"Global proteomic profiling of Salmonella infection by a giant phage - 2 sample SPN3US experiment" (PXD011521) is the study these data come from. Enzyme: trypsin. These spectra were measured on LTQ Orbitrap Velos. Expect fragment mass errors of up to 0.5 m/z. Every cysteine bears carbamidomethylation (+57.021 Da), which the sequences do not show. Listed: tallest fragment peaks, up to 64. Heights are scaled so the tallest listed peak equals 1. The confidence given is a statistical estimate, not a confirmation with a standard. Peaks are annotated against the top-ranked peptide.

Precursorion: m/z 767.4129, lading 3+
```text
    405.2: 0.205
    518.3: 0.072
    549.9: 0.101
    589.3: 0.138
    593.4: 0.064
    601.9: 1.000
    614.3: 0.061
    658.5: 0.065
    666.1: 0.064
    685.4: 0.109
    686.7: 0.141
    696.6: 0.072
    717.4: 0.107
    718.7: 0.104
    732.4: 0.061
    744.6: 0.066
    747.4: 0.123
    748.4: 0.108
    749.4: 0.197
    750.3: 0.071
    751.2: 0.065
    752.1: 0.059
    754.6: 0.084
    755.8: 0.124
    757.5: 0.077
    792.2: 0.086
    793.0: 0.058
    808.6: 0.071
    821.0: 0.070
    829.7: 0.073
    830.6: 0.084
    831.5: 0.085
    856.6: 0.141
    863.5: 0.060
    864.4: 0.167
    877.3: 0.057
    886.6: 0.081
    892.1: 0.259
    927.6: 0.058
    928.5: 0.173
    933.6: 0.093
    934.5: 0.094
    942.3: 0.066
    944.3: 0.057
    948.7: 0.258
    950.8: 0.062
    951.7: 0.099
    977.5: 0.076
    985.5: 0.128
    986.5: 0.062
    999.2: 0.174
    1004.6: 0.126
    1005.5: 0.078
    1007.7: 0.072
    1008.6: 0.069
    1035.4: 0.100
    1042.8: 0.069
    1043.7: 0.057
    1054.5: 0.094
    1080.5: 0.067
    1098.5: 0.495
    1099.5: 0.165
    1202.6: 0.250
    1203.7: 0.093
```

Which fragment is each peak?
| m/z | ion |
|---|---|
| 405.2 | y3 |
| 518.3 | y4 |
| 549.9 | b11²⁺ |
| 589.3 | y5 |
| 601.9 | y10²⁺ |
| 658.5 | y11²⁺ |
| 685.4 | b6 |
| 686.7 | y12²⁺ |
| 717.4 | y6 |
| 808.6 | y15²⁺ |
| 856.6 | b16²⁺ |
| 864.4 | y7 |
| 892.1 | b17²⁺ |
| 928.5 | b9 |
| 948.7 | b18²⁺ |
| 951.7 | y18²⁺ |
| 977.5 | y8 |
| 985.5 | b10 |
| 986.5 | b10 M+1 |
| 999.2 | b19²⁺ or y19-H2O²⁺ |
| 1080.5 | b11-H2O |
| 1098.5 | b11 |
| 1099.5 | b11 M+1 |
| 1202.6 | y10 |
| 1203.7 | y10 M+1 |

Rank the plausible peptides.
* VWLSAQSGVGIPQLFQALTER | 0.99